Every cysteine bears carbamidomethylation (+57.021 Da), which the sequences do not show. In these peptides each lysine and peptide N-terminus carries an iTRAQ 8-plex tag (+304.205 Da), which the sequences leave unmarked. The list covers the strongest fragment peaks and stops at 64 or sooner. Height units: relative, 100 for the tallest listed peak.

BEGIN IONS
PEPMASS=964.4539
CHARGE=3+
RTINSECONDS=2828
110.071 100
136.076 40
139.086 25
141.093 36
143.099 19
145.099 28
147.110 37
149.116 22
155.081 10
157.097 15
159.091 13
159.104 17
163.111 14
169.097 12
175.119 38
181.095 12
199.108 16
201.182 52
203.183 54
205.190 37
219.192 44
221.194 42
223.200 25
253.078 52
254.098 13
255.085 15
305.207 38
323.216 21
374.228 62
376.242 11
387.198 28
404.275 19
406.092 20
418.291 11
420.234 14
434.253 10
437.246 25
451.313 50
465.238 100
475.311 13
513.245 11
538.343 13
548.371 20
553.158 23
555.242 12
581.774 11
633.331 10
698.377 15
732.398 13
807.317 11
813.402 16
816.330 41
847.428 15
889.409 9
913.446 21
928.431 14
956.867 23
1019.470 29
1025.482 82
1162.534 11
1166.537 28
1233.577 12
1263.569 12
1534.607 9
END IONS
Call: CPAVDGDFPTFFAHPDDCSK
ID confidence: 99%
Mods: only the fixed ones
Molecular formula: C114[13C]14H187N31[15N]2O39S2
Calculated mass: 2890.3516 Da
Share of listed intensity explained: 34%
Bonds covered: 14 of 19
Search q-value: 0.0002
Measured neutral mass: 2890.340 Da
Peak labels: 110.071 [Imm-H] | 437.246 [a1] | 451.313 [y1] | 465.238 [b1] | 513.245 [y6++] | 538.343 [y2] | 555.242 [int(PAVDGD)] | 581.774 [y7++] | 633.331 [b3] | 698.377 [y3] | 732.398 [b4] | 813.402 [y4] | 847.428 [b5] | 928.431 [y5] | 1019.470 [b7] | 1025.482 [y6] | 1162.534 [y7] | 1166.537 [b8] | 1233.577 [y8]

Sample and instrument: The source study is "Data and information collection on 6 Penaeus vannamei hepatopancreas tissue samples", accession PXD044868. Material from Penaeus vannamei was analysed. Conditions of this sample: material: hepatopancreas; treatment: white spot syndrome virus infection; time: 12 h post infection. The proteins had been digested by trypsin. Source instrument: Q Exactive HF.